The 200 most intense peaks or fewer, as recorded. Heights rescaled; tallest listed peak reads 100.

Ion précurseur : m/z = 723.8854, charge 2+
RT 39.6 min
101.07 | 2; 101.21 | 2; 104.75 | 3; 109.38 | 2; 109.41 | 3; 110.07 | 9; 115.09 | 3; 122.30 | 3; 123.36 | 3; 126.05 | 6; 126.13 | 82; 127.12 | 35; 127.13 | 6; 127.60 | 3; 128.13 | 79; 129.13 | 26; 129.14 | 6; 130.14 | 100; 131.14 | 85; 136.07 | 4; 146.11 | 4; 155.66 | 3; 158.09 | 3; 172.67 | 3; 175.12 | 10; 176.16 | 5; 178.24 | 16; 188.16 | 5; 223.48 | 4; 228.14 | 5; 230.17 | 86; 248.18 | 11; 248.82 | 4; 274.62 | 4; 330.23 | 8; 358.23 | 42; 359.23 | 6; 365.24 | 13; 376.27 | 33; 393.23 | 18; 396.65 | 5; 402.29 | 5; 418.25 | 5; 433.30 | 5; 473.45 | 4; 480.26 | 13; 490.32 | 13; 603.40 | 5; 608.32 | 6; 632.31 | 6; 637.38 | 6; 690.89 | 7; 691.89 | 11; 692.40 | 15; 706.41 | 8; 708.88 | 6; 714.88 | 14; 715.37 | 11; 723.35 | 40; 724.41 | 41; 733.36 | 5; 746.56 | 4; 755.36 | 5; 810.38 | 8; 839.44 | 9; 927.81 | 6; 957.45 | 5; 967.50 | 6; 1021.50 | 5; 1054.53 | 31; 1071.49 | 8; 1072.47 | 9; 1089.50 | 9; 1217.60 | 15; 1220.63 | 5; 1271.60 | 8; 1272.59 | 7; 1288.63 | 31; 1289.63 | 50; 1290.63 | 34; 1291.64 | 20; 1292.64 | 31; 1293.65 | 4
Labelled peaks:
376.27: y1
490.32: y2
637.38: y3
839.44: y5
967.50: y6
1054.53: y7
393.23: b1
480.26: b2
608.32: b3
810.38: b5
957.45: b6
1071.49: b7
706.41: y4-H2O
365.24: a1
714.88: p-H2O^2+
101.07: Imm-Q
136.07: Imm-Y
230.17: tag ion
126.13: reporter
127.12: reporter
127.13: reporter
128.13: reporter
129.13: reporter
129.14: reporter
130.14: reporter
131.14: reporter
715.37: p-H2O^2+ M+1
Match: (+229.16)-YSQDSFNK(+229.16)
Match confidence: 0.99
Modifications: a TMT 6/10/11-plex tag on the N-terminus and a TMT 6/10/11-plex tag on K8
Molecular formula: C59[13C]8H101N13[15N]2O20
Backbone bonds with an ion: 6 of 7
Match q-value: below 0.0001
Species: Felis catus
Neutral mass: 1445.756 Da
Residues whose order the peaks leave open: D4-S5

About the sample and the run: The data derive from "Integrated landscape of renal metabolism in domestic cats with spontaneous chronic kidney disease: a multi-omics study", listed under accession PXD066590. The specimen is from Felis catus. Sample conditions: material: kidney cortex. The proteins were cleaved with trypsin. These spectra were measured on Orbitrap Fusion Lumos.